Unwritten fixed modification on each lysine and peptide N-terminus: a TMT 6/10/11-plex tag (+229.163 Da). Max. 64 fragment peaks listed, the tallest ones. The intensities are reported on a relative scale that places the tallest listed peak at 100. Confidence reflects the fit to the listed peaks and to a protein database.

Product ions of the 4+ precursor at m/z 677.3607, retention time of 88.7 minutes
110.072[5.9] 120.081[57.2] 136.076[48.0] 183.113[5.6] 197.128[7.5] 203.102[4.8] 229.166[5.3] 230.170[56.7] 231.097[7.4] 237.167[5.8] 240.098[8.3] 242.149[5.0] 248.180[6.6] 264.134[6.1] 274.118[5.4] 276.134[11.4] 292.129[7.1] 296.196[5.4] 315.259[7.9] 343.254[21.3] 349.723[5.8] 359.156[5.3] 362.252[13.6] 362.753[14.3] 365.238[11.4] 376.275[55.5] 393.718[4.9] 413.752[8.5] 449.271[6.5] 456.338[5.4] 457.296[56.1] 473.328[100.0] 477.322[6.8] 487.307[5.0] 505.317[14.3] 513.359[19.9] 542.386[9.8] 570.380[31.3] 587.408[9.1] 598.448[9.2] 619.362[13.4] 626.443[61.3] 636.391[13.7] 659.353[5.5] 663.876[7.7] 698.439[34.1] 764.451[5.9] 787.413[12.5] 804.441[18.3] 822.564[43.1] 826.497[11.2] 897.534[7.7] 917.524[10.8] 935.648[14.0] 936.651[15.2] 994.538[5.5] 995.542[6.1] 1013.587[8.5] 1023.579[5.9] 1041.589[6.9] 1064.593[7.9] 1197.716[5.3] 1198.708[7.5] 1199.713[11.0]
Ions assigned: 120.08 (imm F) | 136.08 (imm Y) | 230.17 (tag ion) | 242.15 (LQ internal) | 264.13 (QY-28 internal) | 276.13 (FQ internal) | 292.13 (QY internal) | 315.26 (a1) | 343.25 (b1) | 376.28 (y1) | 393.72 (y5-18(2+)) | 457.30 (b2) | 487.31 (y2-18) | 505.32 (y2) | 542.39 (a3) | 570.38 (b3) | 619.36 (y3) | 659.35 (y4-17) | 698.44 (b4) | 787.41 (y5-17) | 804.44 (y5) | 826.50 (b5) | 897.53 (b6) | 917.52 (y6) | 1013.59 (a8) | 1023.58 (b8-18) | 1041.59 (b8) | 1064.59 (y7)
Best candidate: LNLQQAGSFQYYFLQGNEK (0.99)
PTMs: only the fixed ones; Formula: C119[13C]8H190N28[15N]2O35; Error: -3.0 ppm; Bonds covered: 13 of 18; Source protein: Glycogen debranching enzyme (AGL, A8BQB4); Species: Equus caballus; Observed mass: 2705.414 Da; Order not fixed by the main ion series: G7-S8, F9-Y12, Q15-G16
Another precursor seems to contribute: ILGIPVIVTEQYPK [z=3] - 456.34 (b2) | 473.33 (y2) | 513.36 (b3) | 626.44 (b4) | 636.39 (y3) | 764.45 (y4) | 822.56 (b6) | 935.65 (b7) | 994.54 (y6)

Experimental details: The sample derives from Equus caballus. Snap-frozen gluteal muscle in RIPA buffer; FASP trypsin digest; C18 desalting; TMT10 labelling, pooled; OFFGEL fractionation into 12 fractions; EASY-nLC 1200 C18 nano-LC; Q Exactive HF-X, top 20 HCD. Conditions of this sample: strain: Warmblood; material: gluteus medius muscle; mixed groups: myofibrillar myopathy and control horses in one TMT10 set; extract: RIPA buffer protein extract, tryptic peptides. Peptides were produced with trypsin as the protease.